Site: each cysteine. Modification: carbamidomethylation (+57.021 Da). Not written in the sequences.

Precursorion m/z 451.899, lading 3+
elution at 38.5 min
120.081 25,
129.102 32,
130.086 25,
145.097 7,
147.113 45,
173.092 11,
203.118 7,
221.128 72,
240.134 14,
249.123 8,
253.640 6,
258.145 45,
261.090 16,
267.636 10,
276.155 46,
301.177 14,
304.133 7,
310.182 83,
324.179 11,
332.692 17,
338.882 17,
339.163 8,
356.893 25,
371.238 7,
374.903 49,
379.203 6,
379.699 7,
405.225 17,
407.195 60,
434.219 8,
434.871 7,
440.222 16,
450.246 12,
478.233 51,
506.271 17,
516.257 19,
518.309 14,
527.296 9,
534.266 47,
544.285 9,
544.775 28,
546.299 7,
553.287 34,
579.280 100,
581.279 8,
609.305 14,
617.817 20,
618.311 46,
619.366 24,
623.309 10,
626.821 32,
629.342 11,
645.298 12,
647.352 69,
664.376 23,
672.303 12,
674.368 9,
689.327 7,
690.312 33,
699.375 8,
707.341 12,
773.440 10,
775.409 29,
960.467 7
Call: TFRELQTAMEK
Estimated probability: 0.99
PTMs: none
Elemental formula: C58H96N16O19S
Calculated monoisotopic mass: 1352.6758 Da
Explained intensity: 70%
Matched peaks:
mz,ion
120.081,imm(F)
129.102,y1-H2O
130.086,y1-NH3
145.097,TA-CO internal
147.113,y1
173.092,TA internal
203.118,b3^2
221.128,a2
249.123,b2
258.145,y2-H2O
261.090,ME internal
267.636,b4^2
276.155,y2
304.133,TAM internal
324.179,b5^2
379.203,b6-H2O^2
379.699,b6-NH3^2
405.225,b3
407.195,y3
478.233,y4
506.271,a4
516.257,b4-H2O
527.296,RELQ internal
534.266,b4
544.285,y9-H2O^2
544.775,y9-NH3^2
546.299,FREL internal
553.287,y9^2
579.280,y5
617.817,y10-H2O^2
618.311,y10-NH3^2
626.821,y10^2
629.342,b5-H2O
647.352,b5
689.327,y6-H2O
690.312,y6-NH3
707.341,y6
775.409,b6

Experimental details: The sample was sourced from Homo sapiens. Protease for the digest: trypsin. For these spectra the fragmentation method was HCD.